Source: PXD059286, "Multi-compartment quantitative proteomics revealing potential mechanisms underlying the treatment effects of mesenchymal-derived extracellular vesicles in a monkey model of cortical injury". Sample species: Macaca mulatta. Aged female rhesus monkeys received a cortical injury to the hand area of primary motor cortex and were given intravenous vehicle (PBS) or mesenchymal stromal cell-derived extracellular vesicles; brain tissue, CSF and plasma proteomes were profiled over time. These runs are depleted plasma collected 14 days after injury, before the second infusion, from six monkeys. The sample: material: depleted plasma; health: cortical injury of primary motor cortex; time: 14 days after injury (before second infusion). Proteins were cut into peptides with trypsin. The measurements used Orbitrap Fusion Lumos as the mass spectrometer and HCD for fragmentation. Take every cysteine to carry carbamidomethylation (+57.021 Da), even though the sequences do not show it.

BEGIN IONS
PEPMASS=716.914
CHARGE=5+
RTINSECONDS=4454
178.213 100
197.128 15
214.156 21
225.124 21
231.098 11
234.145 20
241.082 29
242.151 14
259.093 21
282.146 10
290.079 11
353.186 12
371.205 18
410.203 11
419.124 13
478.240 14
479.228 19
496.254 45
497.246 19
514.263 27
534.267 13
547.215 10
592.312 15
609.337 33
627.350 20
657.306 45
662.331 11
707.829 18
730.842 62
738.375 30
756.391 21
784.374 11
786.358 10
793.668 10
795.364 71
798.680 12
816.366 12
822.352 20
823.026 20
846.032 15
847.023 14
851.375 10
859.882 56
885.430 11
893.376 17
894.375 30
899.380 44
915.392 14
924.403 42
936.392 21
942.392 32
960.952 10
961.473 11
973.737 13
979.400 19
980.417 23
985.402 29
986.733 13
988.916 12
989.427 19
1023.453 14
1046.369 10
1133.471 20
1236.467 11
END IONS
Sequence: QLGAGSIEECAAKCEEEEEFTCRSFQYHSK
Est. probability: 99%
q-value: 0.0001; From protein: Plasminogen (PLG, P12545); Protein positions: 40-69; Protein's organism: Macaca mulatta; Neutral mass: 3579.534 Da
Peaks accounted for: 214.156: a2; 225.124: b2-NH3; 231.098: int EE-CO; 234.145: y2; 241.082: int EE-H2O; 242.151: b2; 259.093: int EE; 282.146: b3-NH3; 290.079: int EC; 353.186: b4-NH3; 371.205: y3; 410.203: b5-NH3; 419.124: int EEC; 496.254: b6-H2O; 514.263: b6; 534.267: y4; 547.215: int KCEE; 609.337: b7-H2O; 627.350: b7; 657.306: y10++; 662.331: y5; 730.842: y11++; 738.375: b8-H2O; 756.391: b8; 786.358: y12-H2O++; 795.364: y12++; 798.680: y18+++; 822.352: y19+++; 846.032: y20+++; 851.375: y13-NH3++; 859.882: y13++; 885.430: b9; 899.380: y21+++; 915.392: y14-H2O++; 924.403: y14++; 942.392: y22+++; 973.737: b25+++; 980.417: y15-NH3++; 985.402: y23+++; 988.916: y15++; 1133.471: y17++